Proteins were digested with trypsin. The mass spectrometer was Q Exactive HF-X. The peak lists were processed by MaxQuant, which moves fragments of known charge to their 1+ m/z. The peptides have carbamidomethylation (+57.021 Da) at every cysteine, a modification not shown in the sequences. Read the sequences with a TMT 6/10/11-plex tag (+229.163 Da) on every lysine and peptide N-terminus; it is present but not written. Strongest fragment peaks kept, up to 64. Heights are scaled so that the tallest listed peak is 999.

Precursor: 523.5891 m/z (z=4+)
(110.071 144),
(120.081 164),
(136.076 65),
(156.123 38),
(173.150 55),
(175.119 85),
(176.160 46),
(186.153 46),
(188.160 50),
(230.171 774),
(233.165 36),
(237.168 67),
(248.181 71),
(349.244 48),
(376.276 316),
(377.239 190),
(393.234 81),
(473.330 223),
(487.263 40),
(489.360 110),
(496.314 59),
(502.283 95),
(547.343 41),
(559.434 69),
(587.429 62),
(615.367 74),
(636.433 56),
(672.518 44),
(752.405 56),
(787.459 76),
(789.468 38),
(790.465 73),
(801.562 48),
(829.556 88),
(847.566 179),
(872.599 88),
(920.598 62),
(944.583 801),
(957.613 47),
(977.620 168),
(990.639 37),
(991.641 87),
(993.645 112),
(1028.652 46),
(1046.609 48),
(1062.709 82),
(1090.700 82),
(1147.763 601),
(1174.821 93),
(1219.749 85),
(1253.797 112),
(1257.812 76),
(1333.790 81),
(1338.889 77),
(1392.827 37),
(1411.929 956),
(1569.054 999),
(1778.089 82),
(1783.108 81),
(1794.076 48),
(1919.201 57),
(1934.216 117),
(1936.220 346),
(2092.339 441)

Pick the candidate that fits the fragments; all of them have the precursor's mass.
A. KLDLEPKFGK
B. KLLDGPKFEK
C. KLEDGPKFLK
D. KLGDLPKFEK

Candidate C. Matched b and y ion counts: 2 for A, 2 for B, 7 for C and 2 for D.

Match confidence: 99%
Annotation:
376.276  y1
489.360  y2
636.433  y3
1147.763  y6
587.429  b1
829.556  b3
944.583  b4
559.434  a1
672.518  a2
801.562  a3
120.081  imm F
230.171  whole tag